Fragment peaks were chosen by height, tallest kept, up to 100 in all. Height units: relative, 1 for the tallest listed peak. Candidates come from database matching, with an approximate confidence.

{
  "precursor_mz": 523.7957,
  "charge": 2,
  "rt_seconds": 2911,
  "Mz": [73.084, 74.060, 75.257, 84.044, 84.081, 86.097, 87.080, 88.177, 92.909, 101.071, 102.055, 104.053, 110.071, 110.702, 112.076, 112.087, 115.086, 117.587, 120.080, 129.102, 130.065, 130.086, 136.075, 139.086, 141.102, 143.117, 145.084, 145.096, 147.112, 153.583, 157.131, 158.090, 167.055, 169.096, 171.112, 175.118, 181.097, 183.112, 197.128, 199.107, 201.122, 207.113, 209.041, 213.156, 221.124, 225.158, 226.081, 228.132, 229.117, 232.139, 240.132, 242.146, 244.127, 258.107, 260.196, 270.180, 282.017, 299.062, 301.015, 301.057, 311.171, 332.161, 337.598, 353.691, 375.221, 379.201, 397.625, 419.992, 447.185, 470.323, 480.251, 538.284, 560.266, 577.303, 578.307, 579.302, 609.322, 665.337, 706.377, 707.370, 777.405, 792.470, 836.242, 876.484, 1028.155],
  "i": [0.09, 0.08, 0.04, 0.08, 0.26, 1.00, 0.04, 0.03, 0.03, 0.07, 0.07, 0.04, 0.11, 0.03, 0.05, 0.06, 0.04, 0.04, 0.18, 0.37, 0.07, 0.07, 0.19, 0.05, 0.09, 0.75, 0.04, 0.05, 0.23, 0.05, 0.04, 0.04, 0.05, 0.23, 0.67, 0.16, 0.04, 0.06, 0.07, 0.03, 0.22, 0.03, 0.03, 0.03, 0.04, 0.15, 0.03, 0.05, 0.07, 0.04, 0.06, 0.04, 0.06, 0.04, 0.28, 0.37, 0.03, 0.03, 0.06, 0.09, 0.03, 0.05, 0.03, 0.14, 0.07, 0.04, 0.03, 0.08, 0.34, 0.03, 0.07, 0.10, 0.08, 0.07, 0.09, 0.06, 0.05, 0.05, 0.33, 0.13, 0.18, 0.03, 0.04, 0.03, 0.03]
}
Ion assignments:
147.112: y1 +K
260.196: y2 +L
375.221: y3 +D
538.284: y4 +Y
609.322: y5 +A
706.377: y6 +P
353.691: y6++
777.405: y7 +A
876.484: y8 +V
171.112: b2 +GL
270.180: b3 +V
129.102: y1-H2O
130.086: y1-NH3
143.117: a2
141.102: int(AP-CO)
169.096: int(AP)
201.122: int(DL-CO)
229.117: int(DL)
240.132: int(APA)
332.161: int(PAY)
447.185: int(PAYD)
560.266: int(PAYDL)
84.081: imm. K-NH3
86.097: imm. L/I
136.075: imm. Y
Call: GLVAPAYDLK - high
Mods: none | Elemental formula: C49H79N11O14 | Share of listed intensity explained: 65% | From protein: AmmeMemoRadiSam system protein B (NITMOv2_3296, A0A0K2GFQ7) | Position in protein: 162-171 | Species: Nitrospira moscoviensis | Precursor neutral mass: 1045.577 Da

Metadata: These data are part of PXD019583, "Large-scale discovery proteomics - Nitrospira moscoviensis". Derived from Nitrospira moscoviensis. Sample details: run type: fraction series; strain: M-1; genome: NZ_CP011801.1; material: cells; medium: NOB mineral salts medium with nitrite; setting: membrane bioreactor, steady state; extract: soluble protein fraction, high pH reversed-phase fractionated; fraction: high pH fraction 4. The proteins had been digested by trypsin. Which instrument? Q Exactive.